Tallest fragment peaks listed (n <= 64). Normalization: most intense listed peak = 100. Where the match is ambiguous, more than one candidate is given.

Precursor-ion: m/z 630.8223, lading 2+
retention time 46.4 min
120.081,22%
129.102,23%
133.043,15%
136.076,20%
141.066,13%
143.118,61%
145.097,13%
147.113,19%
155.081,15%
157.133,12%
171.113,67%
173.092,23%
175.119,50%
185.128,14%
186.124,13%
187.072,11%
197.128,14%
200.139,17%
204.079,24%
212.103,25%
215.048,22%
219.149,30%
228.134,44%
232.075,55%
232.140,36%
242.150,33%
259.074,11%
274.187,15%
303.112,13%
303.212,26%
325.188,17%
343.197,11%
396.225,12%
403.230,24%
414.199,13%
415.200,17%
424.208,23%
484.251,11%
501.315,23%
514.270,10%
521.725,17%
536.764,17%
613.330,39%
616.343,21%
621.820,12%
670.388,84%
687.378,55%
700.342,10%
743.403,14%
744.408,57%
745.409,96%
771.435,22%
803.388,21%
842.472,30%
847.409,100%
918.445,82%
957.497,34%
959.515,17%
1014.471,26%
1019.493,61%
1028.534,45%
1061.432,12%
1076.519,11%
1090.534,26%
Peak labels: 175.119 is y1 +R; 274.187 is y2 +V; 501.315 is y4 +QV; 616.343 is y5 +D; 687.378 is y6 +A; 847.409 is y7 +C(cam); 424.208 is y7++; 918.445 is y8 +A; 1019.493 is y9 +T; 1090.534 is y10 +A; 171.113 is b2 +GL; 242.150 is b3 +A; 343.197 is b4 +T; 415.200 is y7-H2O++; 536.764 is y10-H2O++; 325.188 is b4-H2O; 396.225 is b5-H2O; 143.118 is a2; 621.820 is parent-H2O++; 303.112 is internal AC(cam)A; 414.199 is internal ADQV; 133.043 is imm. C(cam)
Rank 1: GLATAC(cam)ADQVVR
Reliability: very high
Mods: carbamidomethylation on C6 | Precursor error: +0.7 ppm | Bond coverage: 9 of 11 | From protein: Anaphase-promoting complex subunit 4 WD40 domain-containing protein (Mp_3g11810, A0AAF6AZU2) | Measured neutral mass: 1259.630 Da

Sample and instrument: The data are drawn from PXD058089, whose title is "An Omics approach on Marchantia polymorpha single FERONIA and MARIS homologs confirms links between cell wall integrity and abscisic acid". Species sampled: Marchantia polymorpha. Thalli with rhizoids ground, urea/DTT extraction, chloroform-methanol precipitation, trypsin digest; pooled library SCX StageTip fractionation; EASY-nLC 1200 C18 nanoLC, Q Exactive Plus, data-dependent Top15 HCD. Sample conditions: run type: fraction series; material: thallus with rhizoids; pooled conditions: Tak-1, Tak-2, Mpfer-1, Mpmri-1; extract: strong cation exchange fractionation; fraction: SCX fraction 5. Peptides were generated by digestion with trypsin. These are HCD spectra acquired on Q Exactive Plus.